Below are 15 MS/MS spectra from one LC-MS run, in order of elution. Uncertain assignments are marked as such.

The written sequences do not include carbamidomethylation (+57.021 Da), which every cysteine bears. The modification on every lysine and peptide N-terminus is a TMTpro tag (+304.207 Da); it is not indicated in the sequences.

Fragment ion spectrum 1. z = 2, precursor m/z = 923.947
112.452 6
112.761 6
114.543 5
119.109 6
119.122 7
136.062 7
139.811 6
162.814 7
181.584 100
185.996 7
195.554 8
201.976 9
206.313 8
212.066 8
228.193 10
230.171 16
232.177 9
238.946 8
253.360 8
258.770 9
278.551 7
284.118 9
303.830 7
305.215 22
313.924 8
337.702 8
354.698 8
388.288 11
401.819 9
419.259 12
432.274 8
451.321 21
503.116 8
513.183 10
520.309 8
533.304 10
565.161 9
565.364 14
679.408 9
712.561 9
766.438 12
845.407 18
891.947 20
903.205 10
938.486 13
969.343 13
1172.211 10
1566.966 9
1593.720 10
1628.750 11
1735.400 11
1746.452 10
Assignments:
451.321	y1 +K
565.364	y2 +N
679.408	y3 +N
766.438	y4 +S
938.486	y6 +GD
419.259	b1 +N
533.304	b2 +N
845.407	b5-CH4SO
891.947	parent-CH4SO++
305.215	cleaved tag
Possible peptides:
* NNM(ox)NDGDSNNK (prob. 95%)
Formula: C60[13C]14H121N19[15N]4O29S; Bonds covered: 7 of 10; Residues whose order the peaks leave open: M3-D5, G6-D7

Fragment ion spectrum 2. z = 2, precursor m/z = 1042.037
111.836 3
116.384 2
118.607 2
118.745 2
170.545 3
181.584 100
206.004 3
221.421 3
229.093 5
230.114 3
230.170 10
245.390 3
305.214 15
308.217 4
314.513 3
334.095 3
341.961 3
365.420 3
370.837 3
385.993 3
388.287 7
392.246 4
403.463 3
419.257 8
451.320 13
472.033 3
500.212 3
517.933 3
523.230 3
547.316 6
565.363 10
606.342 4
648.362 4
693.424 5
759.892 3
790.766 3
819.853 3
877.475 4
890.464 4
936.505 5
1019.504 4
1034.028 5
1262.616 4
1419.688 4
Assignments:
451.320	y1 +K
565.363	y2 +N
693.424	y3 +Q
936.505	y5 +NE
419.257	b1 +N
547.316	b2 +Q
648.362	b3 +T
890.464	b5 +QN
1019.504	b6 +E
500.212	internal-QNEQ
305.214	cleaved tag
Possible peptides:
* NQTQNEQNEQNK (prob. 99%)
Formula: C72[13C]14H141N23[15N]4O32; Bonds covered: 9 of 11; Species: Plasmodium falciparum; Residues whose order the peaks leave open: Q4-N5, N8-E9

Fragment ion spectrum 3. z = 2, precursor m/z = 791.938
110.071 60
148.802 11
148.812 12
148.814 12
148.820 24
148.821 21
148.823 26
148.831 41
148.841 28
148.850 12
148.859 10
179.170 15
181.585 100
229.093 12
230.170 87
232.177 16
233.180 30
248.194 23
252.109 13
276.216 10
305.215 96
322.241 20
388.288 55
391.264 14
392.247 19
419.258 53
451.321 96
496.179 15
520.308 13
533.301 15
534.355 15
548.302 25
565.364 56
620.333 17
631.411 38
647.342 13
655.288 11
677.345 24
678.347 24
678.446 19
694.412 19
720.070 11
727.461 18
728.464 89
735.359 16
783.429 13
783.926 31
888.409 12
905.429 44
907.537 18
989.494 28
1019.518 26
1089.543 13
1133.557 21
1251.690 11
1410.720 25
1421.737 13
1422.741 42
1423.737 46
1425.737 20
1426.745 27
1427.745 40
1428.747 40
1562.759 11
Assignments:
451.321	y1 +K
565.364	y2 +N
678.446	y3 +L
419.258	b1 +N
548.302	b2 +E
677.345	b3 +E
905.429	b5 +NN
888.409	b5-NH3
391.264	a1
520.308	a2
783.429	parent-NH3++
305.215	cleaved tag
Possible peptides:
* NEENNLNK (prob. 70%)
* NEENNINK (prob. 10%)
The I/L forms fit the peaks equally well.

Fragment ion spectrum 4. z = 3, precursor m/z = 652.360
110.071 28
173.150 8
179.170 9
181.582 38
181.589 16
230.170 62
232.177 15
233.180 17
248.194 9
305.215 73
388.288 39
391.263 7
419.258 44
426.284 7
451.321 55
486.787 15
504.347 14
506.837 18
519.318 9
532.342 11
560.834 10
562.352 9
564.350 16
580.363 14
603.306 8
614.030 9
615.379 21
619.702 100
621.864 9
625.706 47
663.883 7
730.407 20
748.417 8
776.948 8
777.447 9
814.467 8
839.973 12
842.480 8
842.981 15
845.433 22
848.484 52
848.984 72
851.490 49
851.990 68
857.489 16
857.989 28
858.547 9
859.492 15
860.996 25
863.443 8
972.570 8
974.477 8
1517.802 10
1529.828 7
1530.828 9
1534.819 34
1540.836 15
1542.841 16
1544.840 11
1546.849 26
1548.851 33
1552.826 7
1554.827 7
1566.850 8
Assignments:
451.321	y1 +K
506.837	y3++ +EK
564.350	y4++ +D
621.864	y5++ +D
419.258	b1 +N
532.342	b2 +I
615.379	b3-H3PO4
730.407	b4-H3PO4
845.433	b5-H3PO4
974.477	b6-H3PO4
391.263	a1
504.347	a2
619.702	parent-H3PO4+++
305.215	cleaved tag
Possible peptides:
* NIT(ph)DDEKK (prob. 95%)
Formula: C63[13C]21H143N14[15N]6O29P; Bonds covered: 6 of 7; Residues whose order the peaks leave open: E6-K7

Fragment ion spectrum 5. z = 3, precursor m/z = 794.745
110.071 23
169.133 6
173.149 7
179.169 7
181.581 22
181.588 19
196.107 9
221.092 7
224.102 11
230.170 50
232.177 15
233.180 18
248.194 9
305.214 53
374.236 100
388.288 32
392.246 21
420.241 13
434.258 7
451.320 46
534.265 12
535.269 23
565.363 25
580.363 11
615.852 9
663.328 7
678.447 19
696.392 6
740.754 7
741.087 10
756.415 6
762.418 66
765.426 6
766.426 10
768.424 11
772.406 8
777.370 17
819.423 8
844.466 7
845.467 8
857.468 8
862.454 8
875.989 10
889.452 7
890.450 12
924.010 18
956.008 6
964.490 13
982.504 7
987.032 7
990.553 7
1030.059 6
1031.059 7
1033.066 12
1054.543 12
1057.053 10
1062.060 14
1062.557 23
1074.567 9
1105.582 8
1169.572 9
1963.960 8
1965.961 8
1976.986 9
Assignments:
451.320	y1 +K
565.363	y2 +N
678.447	y3 +I
1054.543	y6 +M(ox)ND
1169.572	y7 +D
956.008	y11++
990.553	y6-CH4SO
1105.582	y7-CH4SO
924.010	y11-CH4SO++
615.852	b6-H3PO4++
305.214	cleaved tag
Possible peptides:
* S(ph)PPKDDM(ox)NDINK (prob. 85%)
Formula: C80[13C]21H168N19[15N]6O35PS; Bonds covered: 6 of 11; Residues whose order the peaks leave open: P2-D5, M7-D9

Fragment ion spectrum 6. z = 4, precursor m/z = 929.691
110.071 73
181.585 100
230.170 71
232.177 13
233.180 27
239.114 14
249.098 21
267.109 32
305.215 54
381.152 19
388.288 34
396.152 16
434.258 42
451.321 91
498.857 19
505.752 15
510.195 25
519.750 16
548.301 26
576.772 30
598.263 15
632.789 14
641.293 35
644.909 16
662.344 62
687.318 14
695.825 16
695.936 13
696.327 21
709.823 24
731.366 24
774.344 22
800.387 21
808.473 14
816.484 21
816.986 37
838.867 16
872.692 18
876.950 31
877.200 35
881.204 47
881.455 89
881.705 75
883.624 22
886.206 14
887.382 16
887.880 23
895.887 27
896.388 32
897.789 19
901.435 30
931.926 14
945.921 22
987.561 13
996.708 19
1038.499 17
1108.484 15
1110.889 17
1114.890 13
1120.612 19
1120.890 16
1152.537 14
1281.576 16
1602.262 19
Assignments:
451.321	y1 +K
883.624	y2 +K
434.258	b1 +E
1038.499	b7
1152.537	b8 +N
1281.576	b9 +E
110.071	H immonium
305.215	cleaved tag
Possible peptides:
* EETSEASNEST(ph)HMFELHMDNEKK (prob. 45%)
* EETSEASNES(ph)THMFELHMDNEKK (prob. 40%)
The doubt is over which residue is modified.
Species: Plasmodium falciparum

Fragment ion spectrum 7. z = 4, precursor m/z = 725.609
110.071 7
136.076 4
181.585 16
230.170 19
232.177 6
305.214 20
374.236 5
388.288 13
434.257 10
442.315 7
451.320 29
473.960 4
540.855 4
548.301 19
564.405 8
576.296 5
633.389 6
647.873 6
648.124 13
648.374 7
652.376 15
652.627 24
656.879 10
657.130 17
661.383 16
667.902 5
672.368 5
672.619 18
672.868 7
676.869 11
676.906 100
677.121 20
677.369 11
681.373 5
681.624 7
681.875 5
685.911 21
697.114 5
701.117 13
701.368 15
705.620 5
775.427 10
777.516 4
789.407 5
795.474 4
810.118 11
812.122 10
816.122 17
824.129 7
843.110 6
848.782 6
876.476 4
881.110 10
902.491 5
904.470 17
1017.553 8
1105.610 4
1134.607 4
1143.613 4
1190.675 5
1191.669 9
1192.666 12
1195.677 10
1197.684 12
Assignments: none made
Possible peptides: no peptide assigned

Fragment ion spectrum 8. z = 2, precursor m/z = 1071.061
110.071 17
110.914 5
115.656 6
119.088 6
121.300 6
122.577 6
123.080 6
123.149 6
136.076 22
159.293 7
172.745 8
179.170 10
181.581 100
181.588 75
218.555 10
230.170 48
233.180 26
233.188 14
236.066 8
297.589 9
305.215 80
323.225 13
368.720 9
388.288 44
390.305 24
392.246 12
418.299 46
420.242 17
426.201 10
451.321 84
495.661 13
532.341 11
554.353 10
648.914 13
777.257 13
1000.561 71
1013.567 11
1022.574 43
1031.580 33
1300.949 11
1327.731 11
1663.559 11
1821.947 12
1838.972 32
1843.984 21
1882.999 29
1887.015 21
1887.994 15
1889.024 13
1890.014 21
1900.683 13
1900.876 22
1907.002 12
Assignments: none made
Possible peptides: no confident match

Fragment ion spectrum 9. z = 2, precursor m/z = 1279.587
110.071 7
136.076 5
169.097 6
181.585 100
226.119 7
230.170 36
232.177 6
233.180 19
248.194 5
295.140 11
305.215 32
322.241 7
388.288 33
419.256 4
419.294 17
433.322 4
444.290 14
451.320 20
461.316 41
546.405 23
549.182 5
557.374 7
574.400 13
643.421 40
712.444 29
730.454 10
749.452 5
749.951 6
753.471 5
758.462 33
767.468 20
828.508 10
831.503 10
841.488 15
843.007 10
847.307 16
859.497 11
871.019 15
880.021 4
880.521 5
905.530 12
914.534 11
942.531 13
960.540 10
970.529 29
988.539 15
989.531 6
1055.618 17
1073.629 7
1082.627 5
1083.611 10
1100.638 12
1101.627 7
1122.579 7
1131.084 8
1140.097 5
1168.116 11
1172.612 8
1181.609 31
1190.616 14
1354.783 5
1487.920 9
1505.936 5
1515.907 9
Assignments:
451.320	y1 +K
461.316	b1 +R
574.400	b2 +L
831.503	b4 +QE
960.540	b5 +E
557.374	b2-NH3
942.531	b5-H2O
433.322	a1
546.405	a2
136.076	Y immonium
305.215	cleaved tag
Possible peptides:
* RLQEEQNEECDEY(ph)K (prob. 50%)

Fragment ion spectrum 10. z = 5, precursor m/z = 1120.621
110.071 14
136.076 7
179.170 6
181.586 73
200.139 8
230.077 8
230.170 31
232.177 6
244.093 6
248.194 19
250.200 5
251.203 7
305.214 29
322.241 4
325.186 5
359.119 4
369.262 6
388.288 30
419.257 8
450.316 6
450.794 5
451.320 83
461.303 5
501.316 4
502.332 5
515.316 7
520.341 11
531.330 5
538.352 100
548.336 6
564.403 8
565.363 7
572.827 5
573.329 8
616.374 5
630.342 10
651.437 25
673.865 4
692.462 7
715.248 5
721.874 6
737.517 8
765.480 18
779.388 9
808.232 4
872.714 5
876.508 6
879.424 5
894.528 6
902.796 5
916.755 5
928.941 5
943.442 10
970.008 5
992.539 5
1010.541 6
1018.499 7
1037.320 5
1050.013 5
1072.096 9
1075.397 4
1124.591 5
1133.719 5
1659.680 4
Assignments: none made
Possible peptides: no peptide assigned

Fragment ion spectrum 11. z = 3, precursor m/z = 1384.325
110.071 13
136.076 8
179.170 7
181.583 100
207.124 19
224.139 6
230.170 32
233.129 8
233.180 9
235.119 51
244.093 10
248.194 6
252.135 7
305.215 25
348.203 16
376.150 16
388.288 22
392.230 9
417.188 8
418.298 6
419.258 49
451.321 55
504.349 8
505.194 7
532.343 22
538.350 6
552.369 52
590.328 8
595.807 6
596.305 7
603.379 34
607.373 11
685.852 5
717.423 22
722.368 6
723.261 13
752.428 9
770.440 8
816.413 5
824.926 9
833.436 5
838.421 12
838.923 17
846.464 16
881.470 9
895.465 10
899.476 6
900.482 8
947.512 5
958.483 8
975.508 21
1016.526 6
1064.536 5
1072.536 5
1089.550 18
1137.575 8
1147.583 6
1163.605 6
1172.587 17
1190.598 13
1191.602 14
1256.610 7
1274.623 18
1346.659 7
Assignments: none made
Possible peptides: unassigned

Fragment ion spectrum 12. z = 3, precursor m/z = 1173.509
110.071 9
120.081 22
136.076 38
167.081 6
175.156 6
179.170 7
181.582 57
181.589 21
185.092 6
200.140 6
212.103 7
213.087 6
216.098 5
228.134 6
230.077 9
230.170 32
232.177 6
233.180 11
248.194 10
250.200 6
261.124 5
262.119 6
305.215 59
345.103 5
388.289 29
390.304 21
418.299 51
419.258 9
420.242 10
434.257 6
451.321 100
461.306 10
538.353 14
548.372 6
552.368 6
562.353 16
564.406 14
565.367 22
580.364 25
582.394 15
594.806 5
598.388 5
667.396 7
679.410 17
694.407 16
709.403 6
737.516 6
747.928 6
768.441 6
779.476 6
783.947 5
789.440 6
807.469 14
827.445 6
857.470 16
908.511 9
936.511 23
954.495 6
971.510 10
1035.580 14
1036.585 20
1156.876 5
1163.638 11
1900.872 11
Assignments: none made
Possible peptides: no peptide assigned

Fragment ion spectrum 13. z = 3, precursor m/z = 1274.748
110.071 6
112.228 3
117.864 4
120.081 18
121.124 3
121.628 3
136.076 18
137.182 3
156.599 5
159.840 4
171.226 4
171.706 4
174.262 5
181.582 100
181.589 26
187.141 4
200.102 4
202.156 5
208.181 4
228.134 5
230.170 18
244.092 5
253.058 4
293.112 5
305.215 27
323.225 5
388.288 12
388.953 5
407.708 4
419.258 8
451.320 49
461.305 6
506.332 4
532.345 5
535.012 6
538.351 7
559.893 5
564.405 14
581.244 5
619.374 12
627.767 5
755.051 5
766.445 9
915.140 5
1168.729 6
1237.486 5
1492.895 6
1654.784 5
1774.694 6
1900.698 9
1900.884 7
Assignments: none made
Possible peptides: unidentified

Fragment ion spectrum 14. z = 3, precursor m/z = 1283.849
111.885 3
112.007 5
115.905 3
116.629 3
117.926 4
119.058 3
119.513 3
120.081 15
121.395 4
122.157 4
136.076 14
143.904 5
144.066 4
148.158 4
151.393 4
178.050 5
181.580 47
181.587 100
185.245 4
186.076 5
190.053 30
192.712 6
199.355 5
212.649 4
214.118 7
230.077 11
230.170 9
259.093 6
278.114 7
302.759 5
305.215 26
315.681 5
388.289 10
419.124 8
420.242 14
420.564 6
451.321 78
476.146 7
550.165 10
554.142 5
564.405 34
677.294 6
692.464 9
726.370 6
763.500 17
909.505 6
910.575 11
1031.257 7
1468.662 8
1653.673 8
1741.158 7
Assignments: none made
Possible peptides: no reliable match

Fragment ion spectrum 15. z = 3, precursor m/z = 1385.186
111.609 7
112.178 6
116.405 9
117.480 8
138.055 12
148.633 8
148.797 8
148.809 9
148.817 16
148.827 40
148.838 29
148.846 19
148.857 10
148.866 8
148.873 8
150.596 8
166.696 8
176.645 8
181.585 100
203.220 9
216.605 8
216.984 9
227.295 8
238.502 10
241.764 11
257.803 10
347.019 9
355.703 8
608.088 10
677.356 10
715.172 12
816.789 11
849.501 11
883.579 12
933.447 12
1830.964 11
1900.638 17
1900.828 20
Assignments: none made
Possible peptides: no confident match

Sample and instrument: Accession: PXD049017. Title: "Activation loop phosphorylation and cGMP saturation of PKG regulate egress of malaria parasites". Sample: Plasmodium falciparum 3D7. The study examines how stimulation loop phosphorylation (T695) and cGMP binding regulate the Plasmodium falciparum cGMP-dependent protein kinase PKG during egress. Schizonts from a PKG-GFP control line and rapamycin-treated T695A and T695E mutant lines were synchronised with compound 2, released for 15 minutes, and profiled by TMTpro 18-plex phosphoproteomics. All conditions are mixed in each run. Sample details: strain: 3D7; material: schizonts; treatment: compound 2 for 2 h then washout for 15 min; extract: phosphopeptides (SMOAC TiO2 and Fe-NTA), high pH reversed-phase fraction; tmt mix: PKG-GFP control, pkg T695A and pkg T695E lines (rapamycin treated), 3 biological x 2 technical replicates; fraction: 4. Digestion protease: trypsin. Acquisition: HCD on Orbitrap Eclipse.